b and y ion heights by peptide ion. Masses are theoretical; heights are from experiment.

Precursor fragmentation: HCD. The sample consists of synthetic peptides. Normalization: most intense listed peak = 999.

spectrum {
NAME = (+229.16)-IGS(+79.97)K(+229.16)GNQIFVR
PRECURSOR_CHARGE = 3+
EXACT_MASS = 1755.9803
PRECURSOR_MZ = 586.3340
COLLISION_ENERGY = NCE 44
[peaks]
[175.119 999] "y1"
[274.187 100] "y2"
[343.254 270] "b1"
[400.276 160] "b2"
[421.256 150] "y3"
[534.340 100] "y4"
[548.302 40] "b6(2+)"
[595.864 50] "y8(2+)"
[612.331 50] "b7(2+)"
[662.398 50] "y5"
[776.441 40] "y6"
[833.463 100] "y7"
}

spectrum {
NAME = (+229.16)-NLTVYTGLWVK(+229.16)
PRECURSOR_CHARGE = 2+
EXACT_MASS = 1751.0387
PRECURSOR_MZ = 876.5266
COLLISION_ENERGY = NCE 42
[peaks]
[344.213 959] "b1"
[376.276 999] "y1"
[457.297 490] "b2"
[475.344 310] "y2"
[558.345 809] "b3"
[657.413 440] "b4"
[661.423 260] "y3"
[774.508 50] "y4"
[820.477 200] "b5"
[831.529 130] "y5"
[921.524 90] "b6"
[932.577 80] "y6"
[978.546 210] "b7"
[1091.630 100] "b8"
[1095.640 40] "y7"
}

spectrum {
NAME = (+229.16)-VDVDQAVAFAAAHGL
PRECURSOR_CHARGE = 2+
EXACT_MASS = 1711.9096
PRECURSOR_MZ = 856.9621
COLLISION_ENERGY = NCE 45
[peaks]
[189.123 20] "y2"
[326.182 400] "y3"
[329.239 250] "b1"
[397.219 30] "y4"
[428.737 10] "y9(2+)"
[444.266 839] "b2"
[468.257 20] "y5"
[543.334 330] "b3"
[658.361 949] "b4"
[786.419 729] "b5"
[856.468 50] "y9"
[857.457 999] "b6"
[956.525 290] "b7"
[1027.562 250] "b8"
[1174.631 30] "b9"
[1245.668 20] "b10"
}